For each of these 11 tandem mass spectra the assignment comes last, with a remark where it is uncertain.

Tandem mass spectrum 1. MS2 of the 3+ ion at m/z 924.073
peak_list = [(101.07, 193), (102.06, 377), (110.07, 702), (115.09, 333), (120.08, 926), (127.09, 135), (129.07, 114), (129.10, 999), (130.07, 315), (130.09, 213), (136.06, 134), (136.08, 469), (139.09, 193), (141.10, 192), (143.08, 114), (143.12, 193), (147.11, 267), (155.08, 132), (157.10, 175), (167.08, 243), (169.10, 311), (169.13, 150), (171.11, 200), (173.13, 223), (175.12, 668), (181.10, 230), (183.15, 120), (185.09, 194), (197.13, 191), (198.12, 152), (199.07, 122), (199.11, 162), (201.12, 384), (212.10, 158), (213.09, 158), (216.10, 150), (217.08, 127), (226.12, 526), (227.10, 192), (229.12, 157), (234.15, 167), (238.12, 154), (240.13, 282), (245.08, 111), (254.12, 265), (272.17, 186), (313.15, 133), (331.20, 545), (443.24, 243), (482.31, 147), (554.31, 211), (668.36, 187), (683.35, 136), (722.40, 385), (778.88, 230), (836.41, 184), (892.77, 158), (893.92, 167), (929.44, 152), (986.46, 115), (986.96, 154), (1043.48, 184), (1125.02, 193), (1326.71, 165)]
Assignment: GLS[Phospho]PSYNNADDEENNHHASRPPLR
Probability: 85%
Other candidates: none
Calculated mass: 2769.1892 Da
Share of listed intensity explained: 28%
Bonds covered: 10 of 23
Ions assigned: 110.07 = imm. H; 175.12 = y1; 136.08 = imm. Y; 102.06 = imm. E; 240.13 = b3-H3PO4; 778.88 = y13^2; 171.11 = b2; 1125.02 = y19^2; 143.12 = a2; 1043.48 = y18^2; 836.41 = y14^2; 893.92 = y15^2; 986.96 = y17^2 iso1; 929.44 = y16^2; 482.31 = y4; 986.46 = y17^2

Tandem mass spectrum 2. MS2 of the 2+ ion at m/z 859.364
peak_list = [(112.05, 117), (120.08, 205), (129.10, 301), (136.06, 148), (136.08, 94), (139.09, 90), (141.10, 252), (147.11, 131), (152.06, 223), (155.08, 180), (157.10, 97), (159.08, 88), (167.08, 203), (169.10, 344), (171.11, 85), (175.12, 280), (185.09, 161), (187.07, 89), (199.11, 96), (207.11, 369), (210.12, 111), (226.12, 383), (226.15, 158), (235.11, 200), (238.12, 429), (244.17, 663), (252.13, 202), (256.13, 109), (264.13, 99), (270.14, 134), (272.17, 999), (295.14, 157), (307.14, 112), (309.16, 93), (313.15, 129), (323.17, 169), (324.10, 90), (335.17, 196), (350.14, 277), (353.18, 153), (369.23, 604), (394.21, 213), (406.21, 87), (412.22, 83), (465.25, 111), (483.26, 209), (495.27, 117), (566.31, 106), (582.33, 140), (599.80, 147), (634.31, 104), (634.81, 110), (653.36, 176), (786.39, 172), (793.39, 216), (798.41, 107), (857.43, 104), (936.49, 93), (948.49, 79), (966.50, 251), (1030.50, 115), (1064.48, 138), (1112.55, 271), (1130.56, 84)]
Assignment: SFDASPGTAGYAGS[Phospho]PPR
Probability: 99%
Other candidates: none
Calculated mass: 1716.7145 Da
Share of listed intensity explained: 36%
Bonds covered: 5 of 16
Ions assigned: 272.17 = y2; 369.23 = y3; 238.12 = int(ASP-H2O); 207.11 = a2; 175.12 = y1; 350.14 = b3; 1112.55 = y12-H3PO4; 120.08 = imm. F; 235.11 = b2; 786.39 = y8-H3PO4; 313.15 = int(ASPG); 495.27 = y5-H3PO4; 256.13 = int(ASP); 566.31 = y6-H3PO4; 857.43 = y9-H3PO4; 136.08 = imm. Y

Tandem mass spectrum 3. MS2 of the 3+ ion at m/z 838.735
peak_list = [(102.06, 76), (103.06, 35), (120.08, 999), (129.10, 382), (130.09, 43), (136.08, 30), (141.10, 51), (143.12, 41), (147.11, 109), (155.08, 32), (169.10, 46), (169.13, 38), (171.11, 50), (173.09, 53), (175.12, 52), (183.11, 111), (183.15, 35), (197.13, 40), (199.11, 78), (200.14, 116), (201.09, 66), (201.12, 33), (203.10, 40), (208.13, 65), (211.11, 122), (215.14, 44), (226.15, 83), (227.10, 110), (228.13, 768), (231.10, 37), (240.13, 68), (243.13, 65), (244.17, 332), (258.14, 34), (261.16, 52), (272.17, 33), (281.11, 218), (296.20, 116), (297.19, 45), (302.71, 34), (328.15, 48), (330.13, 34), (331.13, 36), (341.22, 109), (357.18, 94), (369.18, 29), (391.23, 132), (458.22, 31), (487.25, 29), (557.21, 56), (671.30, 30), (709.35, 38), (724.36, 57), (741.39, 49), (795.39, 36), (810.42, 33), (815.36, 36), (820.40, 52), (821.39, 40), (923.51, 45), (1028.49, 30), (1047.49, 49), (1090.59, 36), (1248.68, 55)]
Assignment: LNIEPETNDAAPIDHS[Phospho]QVVFPK
Probability: 90%
Other candidates: none
Calculated mass: 2513.1839 Da
Share of listed intensity explained: 70%
Bonds covered: 6 of 21
Ions assigned: 120.08 = imm. F; 228.13 = b2; 129.10 = y1-H2O; 244.17 = y2; 391.23 = y3; 211.11 = b2-NH3; 200.14 = a2; 227.10 = int(EP); 341.22 = b3; 147.11 = y1; 357.18 = int(NIE); 226.15 = y2-H2O; 199.11 = int(EP-CO); 102.06 = imm. E; 240.13 = int(AAP); 243.13 = int(IE); 1248.68 = y11-H3PO4; 141.10 = int(AP-CO); 328.15 = int(PET); 169.10 = int(AP); 923.51 = y8-H3PO4; 215.14 = int(IE-CO); 130.09 = y1-NH3; 203.10 = int(ET-CO); 709.35 = y12^2; 231.10 = int(ET); 331.13 = int(TND); 810.42 = y15-H3PO4^2

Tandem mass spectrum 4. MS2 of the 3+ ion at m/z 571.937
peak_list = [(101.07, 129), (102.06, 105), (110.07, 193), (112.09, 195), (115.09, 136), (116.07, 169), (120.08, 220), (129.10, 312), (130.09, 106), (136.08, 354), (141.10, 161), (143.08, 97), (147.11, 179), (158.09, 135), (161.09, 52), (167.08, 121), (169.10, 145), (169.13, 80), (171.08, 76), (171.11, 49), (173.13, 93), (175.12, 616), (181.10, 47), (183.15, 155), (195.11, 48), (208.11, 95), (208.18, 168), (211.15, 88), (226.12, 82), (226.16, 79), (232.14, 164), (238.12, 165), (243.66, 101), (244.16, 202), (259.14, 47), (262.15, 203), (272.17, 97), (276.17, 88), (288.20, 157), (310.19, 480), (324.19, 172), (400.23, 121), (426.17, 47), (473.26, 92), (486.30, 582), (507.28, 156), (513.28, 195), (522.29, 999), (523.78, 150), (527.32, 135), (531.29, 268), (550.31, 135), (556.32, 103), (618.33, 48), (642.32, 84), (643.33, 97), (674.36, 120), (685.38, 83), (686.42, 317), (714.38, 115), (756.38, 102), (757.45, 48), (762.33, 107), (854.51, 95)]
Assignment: AS[Phospho]PHGDSQPASIPITR
Probability: 60%
Other candidates: ASPHGDS[Phospho]QPASIPITR (prob. 30%)
Localization is not certain.
Ions assigned, assuming the first: 175.12 = y1; 486.30 = y4; 686.42 = y6; 112.09 = imm. R-NH3; 110.07 = imm. H; 238.12 = b3-H3PO4; 158.09 = y1-NH3; 101.07 = imm. Q; 762.33 = b8-H3PO4; 243.66 = y4^2; 854.51 = y8; 276.17 = y2; 259.14 = y2-NH3

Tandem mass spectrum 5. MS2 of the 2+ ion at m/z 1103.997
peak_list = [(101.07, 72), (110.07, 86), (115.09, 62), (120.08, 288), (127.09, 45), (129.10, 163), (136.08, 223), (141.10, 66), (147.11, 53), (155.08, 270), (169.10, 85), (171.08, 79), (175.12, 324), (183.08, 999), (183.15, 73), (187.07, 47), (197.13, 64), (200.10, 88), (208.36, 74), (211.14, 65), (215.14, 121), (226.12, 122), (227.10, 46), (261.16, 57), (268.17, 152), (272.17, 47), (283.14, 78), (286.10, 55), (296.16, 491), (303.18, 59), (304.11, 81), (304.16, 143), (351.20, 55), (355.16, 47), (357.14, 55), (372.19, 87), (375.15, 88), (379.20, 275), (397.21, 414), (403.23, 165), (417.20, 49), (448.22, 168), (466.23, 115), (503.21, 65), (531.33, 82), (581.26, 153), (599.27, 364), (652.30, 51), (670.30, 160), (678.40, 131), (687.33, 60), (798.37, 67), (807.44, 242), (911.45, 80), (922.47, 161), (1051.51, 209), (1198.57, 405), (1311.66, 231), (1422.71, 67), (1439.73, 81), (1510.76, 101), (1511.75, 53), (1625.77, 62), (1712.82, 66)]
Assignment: [Acetyl]-S[Phospho]ALTSDAQLFEDEFKVER
Probability: 95%
Other candidates: none
Calculated mass: 2205.9831 Da
Share of listed intensity explained: 67%
Bonds covered: 14 of 17
Ions assigned: 183.08 = b2-H3PO4; 296.16 = b3-H3PO4; 397.21 = b4-H3PO4; 1198.57 = y9; 599.27 = b6-H3PO4; 175.12 = y1; 120.08 = imm. F; 807.44 = y6; 1311.66 = y10; 1051.51 = y8; 403.23 = y3; 922.47 = y7; 670.30 = b7-H3PO4; 304.16 = y2; 678.40 = y5; 215.14 = int(LT); 1510.76 = y12; 375.15 = int(TSDA); 200.10 = int(AQ); 531.33 = y4; 304.11 = int(TSD); 1439.73 = y11; 911.45 = b9-H3PO4; 101.07 = imm. Q; 798.37 = b8-H3PO4; 1422.71 = y11-NH3; 1712.82 = y14; 197.13 = int(LT-H2O); 1625.77 = y13; 261.16 = int(LF); 286.10 = int(TSD-H2O); 417.20 = int(LTSD); 187.07 = int(DA)

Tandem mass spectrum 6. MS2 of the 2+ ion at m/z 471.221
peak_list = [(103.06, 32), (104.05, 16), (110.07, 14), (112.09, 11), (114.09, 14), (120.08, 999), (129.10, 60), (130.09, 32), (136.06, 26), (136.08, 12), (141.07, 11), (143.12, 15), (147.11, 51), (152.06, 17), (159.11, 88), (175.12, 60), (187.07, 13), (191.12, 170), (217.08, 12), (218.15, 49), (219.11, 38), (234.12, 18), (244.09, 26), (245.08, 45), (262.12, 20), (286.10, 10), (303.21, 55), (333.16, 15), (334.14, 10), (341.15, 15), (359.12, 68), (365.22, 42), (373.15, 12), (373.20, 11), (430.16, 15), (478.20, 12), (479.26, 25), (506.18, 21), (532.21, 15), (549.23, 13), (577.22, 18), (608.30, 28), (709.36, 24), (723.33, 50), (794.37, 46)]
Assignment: FADENFAK
Probability: 99%
Other candidates: none
Calculated mass: 940.4290 Da
Share of listed intensity explained: 80%
Bonds covered: 7 of 7
Ions assigned: 120.08 = imm. F; 191.12 = a2; 359.12 = int(DEN); 129.10 = y1-H2O; 147.11 = y1; 723.33 = y6; 218.15 = y2; 794.37 = y7; 245.08 = int(DE); 365.22 = y3; 219.11 = b2; 130.09 = y1-NH3; 608.30 = y5; 244.09 = int(EN); 479.26 = y4; 506.18 = int(DENF); 262.12 = int(NF); 234.12 = int(NF-CO); 577.22 = b5; 430.16 = int(ADEN); 333.16 = int(NFA); 549.23 = a5; 187.07 = int(AD); 217.08 = int(DE-CO); 334.14 = b3

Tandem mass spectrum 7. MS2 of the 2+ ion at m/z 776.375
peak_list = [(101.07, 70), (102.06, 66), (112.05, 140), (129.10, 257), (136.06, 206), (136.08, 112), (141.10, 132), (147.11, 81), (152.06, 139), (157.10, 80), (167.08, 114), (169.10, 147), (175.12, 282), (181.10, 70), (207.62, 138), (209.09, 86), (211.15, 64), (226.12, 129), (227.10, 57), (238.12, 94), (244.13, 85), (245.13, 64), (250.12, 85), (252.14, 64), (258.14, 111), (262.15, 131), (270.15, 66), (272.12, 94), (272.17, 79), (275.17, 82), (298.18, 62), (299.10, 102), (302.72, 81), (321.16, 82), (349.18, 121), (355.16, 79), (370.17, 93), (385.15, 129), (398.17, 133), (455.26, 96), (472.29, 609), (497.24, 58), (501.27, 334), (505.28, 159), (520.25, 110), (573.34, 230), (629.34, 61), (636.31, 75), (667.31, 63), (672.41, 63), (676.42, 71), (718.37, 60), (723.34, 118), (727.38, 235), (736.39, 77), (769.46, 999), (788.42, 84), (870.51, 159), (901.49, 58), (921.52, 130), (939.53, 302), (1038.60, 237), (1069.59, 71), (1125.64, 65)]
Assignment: VGDGSVS[Phospho]TPVTPISR
Probability: 90%
Other candidates: none
Calculated mass: 1550.7342 Da
Share of listed intensity explained: 49%
Bonds covered: 9 of 14
Ions assigned: 769.46 = y7; 472.29 = y4; 939.53 = y9-H3PO4; 175.12 = y1; 129.10 = a2; 1038.60 = y10-H3PO4; 727.38 = precursor-H3PO4^2; 573.34 = y5; 870.51 = y8; 398.17 = b5-H2O; 262.15 = y2; 455.26 = y4-NH3; 272.12 = b3; 244.13 = a3; 157.10 = b2; 1125.64 = y11-H3PO4; 245.13 = y2-NH3; 211.15 = int(PI); 672.41 = y6; 298.18 = int(TPV); 497.24 = b6-H2O

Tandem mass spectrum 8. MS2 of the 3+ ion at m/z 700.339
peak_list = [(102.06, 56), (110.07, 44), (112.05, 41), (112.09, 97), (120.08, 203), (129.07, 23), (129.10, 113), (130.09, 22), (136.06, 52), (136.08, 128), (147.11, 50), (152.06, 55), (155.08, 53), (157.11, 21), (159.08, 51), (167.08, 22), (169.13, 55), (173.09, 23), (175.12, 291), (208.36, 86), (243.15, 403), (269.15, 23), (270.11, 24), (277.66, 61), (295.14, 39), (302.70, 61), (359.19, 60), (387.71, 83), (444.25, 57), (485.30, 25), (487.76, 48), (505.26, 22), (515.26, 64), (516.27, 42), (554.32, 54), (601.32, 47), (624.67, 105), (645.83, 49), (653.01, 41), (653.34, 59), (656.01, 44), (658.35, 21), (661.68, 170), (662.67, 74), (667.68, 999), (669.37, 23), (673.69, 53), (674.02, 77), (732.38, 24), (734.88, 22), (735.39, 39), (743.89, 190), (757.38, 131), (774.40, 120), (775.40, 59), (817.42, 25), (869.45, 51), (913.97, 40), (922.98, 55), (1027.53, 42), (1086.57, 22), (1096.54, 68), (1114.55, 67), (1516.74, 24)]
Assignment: EGTARPVSATGSIGYS[Phospho]PGRR
Probability: 99%
Other candidates: none
Calculated mass: 2097.9957 Da
Share of listed intensity explained: 62%
Bonds covered: 6 of 19
Ions assigned: 667.68 = precursor-H3PO4^3; 243.15 = y4^2; 175.12 = y1; 743.89 = y15-H3PO4^2; 136.08 = imm. Y; 774.40 = y7-H3PO4; 112.09 = imm. R-NH3; 387.71 = y7-H3PO4^2; 1096.54 = b12-H2O; 1114.55 = b12; 515.26 = b5; 277.66 = y5-H3PO4^2; 359.19 = y6-H3PO4^2; 444.25 = y8-H3PO4^2; 102.06 = a1; 554.32 = y5-H3PO4; 155.08 = int(PG); 869.45 = b9; 159.08 = a2; 645.83 = y13-H3PO4^2; 487.76 = y9-H3PO4^2; 1027.53 = b11; 516.27 = y10-H3PO4^2; 485.30 = y4; 270.11 = b3-H2O; 1516.74 = b16-H3PO4; 173.09 = int(TA); 505.26 = b11-H2O^2; 157.11 = y1-H2O

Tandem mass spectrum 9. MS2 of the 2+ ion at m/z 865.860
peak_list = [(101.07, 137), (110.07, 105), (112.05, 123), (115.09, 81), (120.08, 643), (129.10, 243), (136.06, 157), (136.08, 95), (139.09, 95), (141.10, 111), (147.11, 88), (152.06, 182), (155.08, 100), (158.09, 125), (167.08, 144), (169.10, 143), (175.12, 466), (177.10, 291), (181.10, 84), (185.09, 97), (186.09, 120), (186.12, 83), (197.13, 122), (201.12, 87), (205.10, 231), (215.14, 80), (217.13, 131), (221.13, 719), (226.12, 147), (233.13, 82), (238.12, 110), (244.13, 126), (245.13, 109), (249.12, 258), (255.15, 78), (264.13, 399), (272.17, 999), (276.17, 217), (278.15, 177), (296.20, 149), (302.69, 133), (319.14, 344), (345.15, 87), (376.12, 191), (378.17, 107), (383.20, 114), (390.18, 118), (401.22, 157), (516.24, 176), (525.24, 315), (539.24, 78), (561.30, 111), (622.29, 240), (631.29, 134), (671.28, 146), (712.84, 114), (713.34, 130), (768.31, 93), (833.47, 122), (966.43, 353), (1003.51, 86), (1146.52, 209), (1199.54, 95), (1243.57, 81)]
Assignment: GFNAPPT[Phospho]PTHDDEPR
Probability: 99%
Other candidates: none
Calculated mass: 1729.7097 Da
Share of listed intensity explained: 48%
Bonds covered: 8 of 14
Ions assigned: 272.17 = y2; 120.08 = imm. F; 175.12 = y1; 966.43 = y8; 319.14 = b3; 525.24 = y9-H3PO4^2; 177.10 = a2; 622.29 = y11-H3PO4^2; 205.10 = b2; 1146.52 = y10-H3PO4; 516.24 = y4; 401.22 = y3; 671.28 = y11^2; 169.10 = int(AP); 158.09 = y1-NH3; 186.09 = int(NA); 390.18 = b4; 383.20 = y3-H2O; 141.10 = int(AP-CO); 110.07 = imm. H; 1243.57 = y11-H3PO4; 255.15 = y2-NH3

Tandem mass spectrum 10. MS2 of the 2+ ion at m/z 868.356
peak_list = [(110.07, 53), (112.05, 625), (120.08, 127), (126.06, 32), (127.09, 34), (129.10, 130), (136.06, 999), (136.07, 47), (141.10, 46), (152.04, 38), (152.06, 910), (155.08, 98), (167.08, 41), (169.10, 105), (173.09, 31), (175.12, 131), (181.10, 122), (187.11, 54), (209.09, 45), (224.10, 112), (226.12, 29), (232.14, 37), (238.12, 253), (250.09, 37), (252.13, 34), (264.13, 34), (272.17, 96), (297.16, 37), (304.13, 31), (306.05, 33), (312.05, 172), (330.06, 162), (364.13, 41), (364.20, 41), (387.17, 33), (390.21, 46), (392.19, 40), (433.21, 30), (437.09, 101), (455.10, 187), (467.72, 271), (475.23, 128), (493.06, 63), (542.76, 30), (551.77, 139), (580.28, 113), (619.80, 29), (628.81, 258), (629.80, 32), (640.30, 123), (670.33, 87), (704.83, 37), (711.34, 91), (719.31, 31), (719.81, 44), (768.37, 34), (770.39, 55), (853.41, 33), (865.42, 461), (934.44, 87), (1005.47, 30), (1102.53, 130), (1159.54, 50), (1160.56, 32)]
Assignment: IST[Phospho]PGPAS[Phospho]PGASYSAGR
Probability: 90%
Other candidates: IS[Phospho]TPGPAS[Phospho]PGASYSAGR (prob. 10%)
Localization is not certain.
Calculated mass: 1734.7015 Da
Share of listed intensity explained: 30%
Bonds covered: 7 of 16
Ions assigned, assuming the first: 865.42 = y9; 467.72 = y10-H3PO4^2; 628.81 = y14-H3PO4^2; 551.77 = y12-H3PO4^2; 175.12 = y1; 1102.53 = y12-H3PO4; 640.30 = y6; 580.28 = y13-H3PO4^2; 711.34 = y7; 934.44 = y10-H3PO4; 1159.54 = y13-H3PO4; 136.07 = imm. Y; 390.21 = y4; 719.81 = y15-H3PO4^2 iso1; 364.13 = b3-H2O; 232.14 = y2; 768.37 = y8; 252.13 = int(PGP); 719.31 = y15-H3PO4^2; 1005.47 = y11-H3PO4; 433.21 = y9^2; 226.12 = int(GPA)

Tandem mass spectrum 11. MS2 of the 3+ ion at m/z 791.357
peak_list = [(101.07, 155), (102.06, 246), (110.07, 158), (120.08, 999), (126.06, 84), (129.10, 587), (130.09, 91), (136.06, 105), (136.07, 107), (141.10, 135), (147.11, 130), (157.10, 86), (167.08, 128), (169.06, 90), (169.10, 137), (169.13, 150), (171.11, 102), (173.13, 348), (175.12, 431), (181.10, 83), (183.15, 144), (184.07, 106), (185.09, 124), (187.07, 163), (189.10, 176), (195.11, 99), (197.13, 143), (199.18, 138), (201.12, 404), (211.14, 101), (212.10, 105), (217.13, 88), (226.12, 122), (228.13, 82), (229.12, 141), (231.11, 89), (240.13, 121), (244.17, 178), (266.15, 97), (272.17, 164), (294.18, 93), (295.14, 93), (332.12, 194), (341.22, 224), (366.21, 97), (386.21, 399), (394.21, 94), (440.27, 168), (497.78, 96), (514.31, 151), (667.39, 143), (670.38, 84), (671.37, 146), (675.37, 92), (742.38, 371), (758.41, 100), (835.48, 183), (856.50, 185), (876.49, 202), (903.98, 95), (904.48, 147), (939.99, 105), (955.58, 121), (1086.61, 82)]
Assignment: S[Phospho]FDDSNLGDGPTMVTQLKPNR
Probability: 80%
Other candidates: SFDDS[Phospho]NLGDGPTMVTQLKPNR (prob. 10%)
Localization is not certain.
Ions assigned, assuming the first: 120.08 = imm. F; 175.12 = y1; 386.21 = y3; 332.12 = b3-H3PO4; 856.50 = y7; 101.07 = imm. Q; 514.31 = y4; 671.37 = y12^2; 955.58 = y8; 1086.61 = y9

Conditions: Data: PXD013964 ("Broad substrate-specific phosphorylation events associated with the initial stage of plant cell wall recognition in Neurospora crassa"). Species sampled: Neurospora crassa. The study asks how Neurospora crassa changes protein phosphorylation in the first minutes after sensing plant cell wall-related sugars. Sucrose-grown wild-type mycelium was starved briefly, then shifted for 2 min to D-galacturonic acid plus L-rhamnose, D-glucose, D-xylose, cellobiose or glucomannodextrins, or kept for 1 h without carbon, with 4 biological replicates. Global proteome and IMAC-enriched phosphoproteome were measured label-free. The proteins underwent trypsin digestion. MS used: Q Exactive.